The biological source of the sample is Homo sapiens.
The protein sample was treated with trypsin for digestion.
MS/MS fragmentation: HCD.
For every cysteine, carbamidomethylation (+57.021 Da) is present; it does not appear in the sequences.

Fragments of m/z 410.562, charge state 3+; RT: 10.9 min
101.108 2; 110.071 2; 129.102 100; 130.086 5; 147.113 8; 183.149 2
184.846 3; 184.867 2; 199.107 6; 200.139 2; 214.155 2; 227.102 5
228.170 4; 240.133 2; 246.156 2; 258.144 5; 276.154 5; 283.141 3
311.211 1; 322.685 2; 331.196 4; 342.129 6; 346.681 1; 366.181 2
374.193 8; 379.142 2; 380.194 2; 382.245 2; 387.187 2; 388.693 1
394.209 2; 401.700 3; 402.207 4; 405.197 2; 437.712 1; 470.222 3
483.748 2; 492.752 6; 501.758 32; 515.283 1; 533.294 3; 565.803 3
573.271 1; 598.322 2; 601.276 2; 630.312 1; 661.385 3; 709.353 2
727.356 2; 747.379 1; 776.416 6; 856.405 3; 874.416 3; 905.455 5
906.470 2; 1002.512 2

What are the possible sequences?
VKPEDKKEEK (secure, 99%)

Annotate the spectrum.
imm(K): 101.11
y1-H2O: 129.10
y1-NH3: 130.09
y1: 147.11
b2: 228.17
y2-H2O: 258.14
y2: 276.15
y5-NH3^2: 322.69
y5^2: 331.20
PED internal: 342.13
y6-NH3^2: 380.19
y3-H2O: 387.19
y3: 405.20
KPED internal: 470.22
y8-H2O^2: 492.75
y8^2: 501.76
y4-H2O: 515.28
y4: 533.29
y9^2: 565.80
PEDKK internal: 598.32
y5: 661.39
PEDKKE internal: 727.36
y6: 776.42
y7: 905.46
y8: 1002.51

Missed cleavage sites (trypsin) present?
The chain stayed uncut after K6 and K7, which makes 2.

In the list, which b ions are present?
b2.

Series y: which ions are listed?
y1, y2, y3, y4, y5, y6, y7, y8 and y9.